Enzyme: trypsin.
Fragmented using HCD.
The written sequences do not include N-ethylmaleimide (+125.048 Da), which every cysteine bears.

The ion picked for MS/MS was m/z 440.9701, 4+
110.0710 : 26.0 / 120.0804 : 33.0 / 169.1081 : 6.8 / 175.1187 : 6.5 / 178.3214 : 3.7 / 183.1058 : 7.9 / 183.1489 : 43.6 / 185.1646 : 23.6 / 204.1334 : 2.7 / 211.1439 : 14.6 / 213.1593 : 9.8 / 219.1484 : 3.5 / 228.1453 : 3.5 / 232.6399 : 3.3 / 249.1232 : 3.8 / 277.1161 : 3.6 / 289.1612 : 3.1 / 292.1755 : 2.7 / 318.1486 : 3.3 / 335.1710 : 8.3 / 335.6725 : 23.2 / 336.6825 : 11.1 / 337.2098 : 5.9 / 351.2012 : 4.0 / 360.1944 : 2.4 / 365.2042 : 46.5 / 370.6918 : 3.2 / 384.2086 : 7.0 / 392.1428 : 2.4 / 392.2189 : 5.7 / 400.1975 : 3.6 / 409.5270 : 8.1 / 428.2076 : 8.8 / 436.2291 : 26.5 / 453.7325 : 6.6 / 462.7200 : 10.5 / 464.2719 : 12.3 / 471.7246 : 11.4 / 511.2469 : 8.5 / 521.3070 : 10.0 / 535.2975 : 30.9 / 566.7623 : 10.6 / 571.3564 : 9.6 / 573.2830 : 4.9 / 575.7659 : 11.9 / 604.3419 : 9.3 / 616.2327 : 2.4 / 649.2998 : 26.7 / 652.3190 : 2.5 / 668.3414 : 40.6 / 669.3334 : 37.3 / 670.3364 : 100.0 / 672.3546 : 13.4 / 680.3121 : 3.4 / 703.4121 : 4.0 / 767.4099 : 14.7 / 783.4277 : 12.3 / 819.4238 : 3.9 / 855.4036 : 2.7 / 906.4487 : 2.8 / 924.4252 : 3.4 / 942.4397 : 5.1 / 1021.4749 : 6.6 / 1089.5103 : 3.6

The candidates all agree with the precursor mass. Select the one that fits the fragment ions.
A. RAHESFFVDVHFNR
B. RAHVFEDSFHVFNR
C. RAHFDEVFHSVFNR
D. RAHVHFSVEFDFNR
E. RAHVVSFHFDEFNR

B, peptide RAHVFEDSFHVFNR. Counting the matched b and y ions gives 10 for A, 25 for B, 12 for C, 9 for D and 10 for E.

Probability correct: 99%
Explained peaks:
  175.12 y1
  289.16 y2
  436.23 y3
  535.30 y4
  672.35 y5
  336.68 y5++
  819.42 y6
  906.45 y7
  453.73 y7++
  1021.47 y8
  511.25 y8++
  575.77 y9++
  649.30 y10++
  228.15 b2
  365.20 b3
  183.11 b3++
  464.27 b4
  232.64 b4++
  370.69 b6++
  855.40 b7
  428.21 b7++
  942.44 b8
  471.72 b8++
  1089.51 b9
  409.53 b10+++
  566.76 y9-H2O++
  924.43 b8-H2O
  462.72 b8-H2O++
  337.21 a3
  249.12 internal-FE-CO
  277.12 internal-FE
  392.14 internal-FED
  110.07 imm H
  120.08 imm F
Apparently also in the isolation window: IVM(ox)GLFGK (2+), giving y2 204.13, b2 213.16, y3 351.20, b3 360.19, y5 521.31, y6 668.34, y7 767.41